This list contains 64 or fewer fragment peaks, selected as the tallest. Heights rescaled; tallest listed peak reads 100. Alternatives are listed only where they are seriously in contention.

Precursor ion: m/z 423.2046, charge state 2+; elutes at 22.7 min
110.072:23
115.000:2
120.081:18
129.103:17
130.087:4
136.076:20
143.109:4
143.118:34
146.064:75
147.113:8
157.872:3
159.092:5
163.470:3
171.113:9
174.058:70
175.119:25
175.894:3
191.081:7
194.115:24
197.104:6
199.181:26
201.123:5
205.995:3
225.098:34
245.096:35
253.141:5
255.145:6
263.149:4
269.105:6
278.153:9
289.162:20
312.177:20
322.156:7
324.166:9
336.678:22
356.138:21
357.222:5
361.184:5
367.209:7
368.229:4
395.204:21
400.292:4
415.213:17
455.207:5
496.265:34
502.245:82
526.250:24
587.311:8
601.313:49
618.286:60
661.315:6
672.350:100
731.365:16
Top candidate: (+42.01)-MAVSHMK
Estimated confidence: secure
Modified residues: acetylation on the N-terminus
Molecular formula: C35H60N10O10S2
Calculated mass: 844.3935 Da
Error: +1.3 ppm
Cleavages seen: 6 of 6
Observed mass: 844.395 Da
Order taken from the database: none
Fragment matches:
110.072: Imm-H
129.103: y1-18
130.087: y1-17
143.118: internal AV-28
146.064: a1
147.113: y1
171.113: internal AV
174.058: b1
197.104: internal SH-28
225.098: internal SH
245.096: b2
269.105: internal HM
278.153: y2
324.166: internal VSH
336.678: y6(2+)
356.138: internal SHM
395.204: internal AVSH
415.213: y3
455.207: internal VSHM
502.245: y4
601.313: y5
672.350: y6

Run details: The sample derives from Homo sapiens. Protease: trypsin. Acquired with HCD fragmentation.